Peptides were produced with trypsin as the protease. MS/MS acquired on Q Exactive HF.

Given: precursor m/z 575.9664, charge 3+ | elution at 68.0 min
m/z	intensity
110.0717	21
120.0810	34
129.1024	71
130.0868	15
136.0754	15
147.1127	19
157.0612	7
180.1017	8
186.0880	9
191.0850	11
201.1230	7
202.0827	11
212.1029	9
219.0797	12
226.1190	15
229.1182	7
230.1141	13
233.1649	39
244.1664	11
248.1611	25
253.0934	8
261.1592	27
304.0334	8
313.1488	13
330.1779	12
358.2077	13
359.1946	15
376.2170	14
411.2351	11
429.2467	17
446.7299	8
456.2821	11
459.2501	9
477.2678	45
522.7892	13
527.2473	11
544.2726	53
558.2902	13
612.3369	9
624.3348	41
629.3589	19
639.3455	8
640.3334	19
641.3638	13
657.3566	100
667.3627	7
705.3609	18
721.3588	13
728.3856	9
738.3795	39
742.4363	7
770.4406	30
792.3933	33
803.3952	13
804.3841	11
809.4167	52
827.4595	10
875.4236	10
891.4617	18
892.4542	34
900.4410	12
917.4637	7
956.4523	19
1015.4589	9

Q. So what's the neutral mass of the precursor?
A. 1724.877 Da, where the mass equals 3 times (m/z − 1.00728).

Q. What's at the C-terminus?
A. Lysine, written K.

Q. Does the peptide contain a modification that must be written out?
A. Yes, the peptide bears oxidation on M8.

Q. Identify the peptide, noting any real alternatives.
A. SNKVDIIM(ox)ANFTQTK
ID confidence: firm, 99%

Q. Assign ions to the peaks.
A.
y1	147.1127
y2	248.1611
y3	376.2170
y4	477.2678
y5	624.3348
y6	738.3795
y7	809.4167
y8	956.4523
b2	202.0827
b3	330.1779
b4	429.2467
b5	544.2726
b6	657.3566
b7	770.4406
y1-H2O	129.1024
y1-NH3	130.0868
y3-H2O	358.2077
y3-NH3	359.1946
y3-NH3²⁺	180.1017
y6-NH3	721.3588
y7-NH3	792.3933
y8-CH4SO	892.4542
b3-NH3	313.1488
b4-H2O	411.2351
b5-NH3	527.2473
b6-H2O	639.3455
b6-NH3	640.3334
a6	629.3589
int. AN	186.0880
int. M(ox)A-CO	191.0850
int. DI-CO	201.1230
int. TQ-H2O	212.1029
int. M(ox)A	219.0797
int. DI	229.1182
int. TQ	230.1141
int. KVDI	456.2821
imm(F)	120.0810

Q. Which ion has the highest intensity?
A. The peak at m/z 657.3566 is b6: the first 6 residues (SNKVDI), charge 1+.

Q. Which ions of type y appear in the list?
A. y1, y2, y3, y4, y5, y6, y7 and y8.

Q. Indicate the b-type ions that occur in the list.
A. b2, b3, b4, b5, b6 and b7.

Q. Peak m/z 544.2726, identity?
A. The peak at m/z 544.2726 belongs to b5, i.e. the first 5 residues (SNKVD), charge 1+.